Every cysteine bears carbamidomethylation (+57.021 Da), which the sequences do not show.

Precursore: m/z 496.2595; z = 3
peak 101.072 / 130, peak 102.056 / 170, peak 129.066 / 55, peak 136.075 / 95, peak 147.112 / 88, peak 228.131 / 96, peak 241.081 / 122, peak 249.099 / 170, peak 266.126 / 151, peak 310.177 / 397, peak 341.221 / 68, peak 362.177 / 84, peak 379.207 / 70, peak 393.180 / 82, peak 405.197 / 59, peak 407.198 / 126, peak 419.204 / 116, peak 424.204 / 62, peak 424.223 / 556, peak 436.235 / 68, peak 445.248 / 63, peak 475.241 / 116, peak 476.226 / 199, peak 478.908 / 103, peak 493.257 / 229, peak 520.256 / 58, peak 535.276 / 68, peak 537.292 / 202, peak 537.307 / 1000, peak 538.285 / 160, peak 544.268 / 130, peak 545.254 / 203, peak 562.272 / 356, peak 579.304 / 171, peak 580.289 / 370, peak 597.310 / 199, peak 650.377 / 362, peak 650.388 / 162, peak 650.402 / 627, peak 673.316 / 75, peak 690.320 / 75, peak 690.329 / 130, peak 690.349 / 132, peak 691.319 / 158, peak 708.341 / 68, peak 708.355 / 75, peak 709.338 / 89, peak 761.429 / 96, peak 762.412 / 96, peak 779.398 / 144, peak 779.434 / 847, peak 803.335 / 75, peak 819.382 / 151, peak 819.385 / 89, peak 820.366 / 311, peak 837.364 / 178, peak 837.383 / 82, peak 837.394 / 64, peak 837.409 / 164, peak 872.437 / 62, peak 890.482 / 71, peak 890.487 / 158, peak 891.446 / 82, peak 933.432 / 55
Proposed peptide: QHLGGSQELLNYK [0.99]
Modifications: none; Theoretical neutral mass: 1485.7576 Da; Residues whose order the peaks leave open: Q1-H2
Peak annotations: 147.112 is y1, 310.177 is y2, 424.223 is y3, 537.307 is y4, 650.388 is y5, 779.434 is y6, 266.126 is b2, 379.207 is b3, 436.235 is b4, 493.257 is b5, 580.289 is b6, 708.341 is b7, 837.383 is b8, 419.204 is b8^2, 407.198 is y3-NH3, 761.429 is y6-H2O, 762.412 is y6-NH3, 890.482 is y7-NH3, 445.248 is y7-H2O^2, 249.099 is b2-NH3, 362.177 is b3-NH3, 475.241 is b5-H2O, 476.226 is b5-NH3, 562.272 is b6-H2O, 690.329 is b7-H2O, 691.319 is b7-NH3, 819.382 is b8-H2O, 820.366 is b8-NH3, 933.432 is b9-NH3, 101.072 is a1, 341.221 is internal LLN, 102.056 is imm E, 136.075 is imm Y

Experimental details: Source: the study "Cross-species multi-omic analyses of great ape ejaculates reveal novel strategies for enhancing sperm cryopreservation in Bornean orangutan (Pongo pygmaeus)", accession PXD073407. Organisms in this study: Pan troglodytes and Pongo pygmaeus. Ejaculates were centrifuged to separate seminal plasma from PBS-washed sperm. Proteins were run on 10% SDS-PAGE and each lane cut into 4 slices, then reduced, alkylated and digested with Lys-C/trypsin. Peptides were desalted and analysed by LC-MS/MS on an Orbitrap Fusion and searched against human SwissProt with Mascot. Experimental condition: material: seminal plasma. Cleavage enzyme: trypsin. Acquired on Orbitrap Fusion.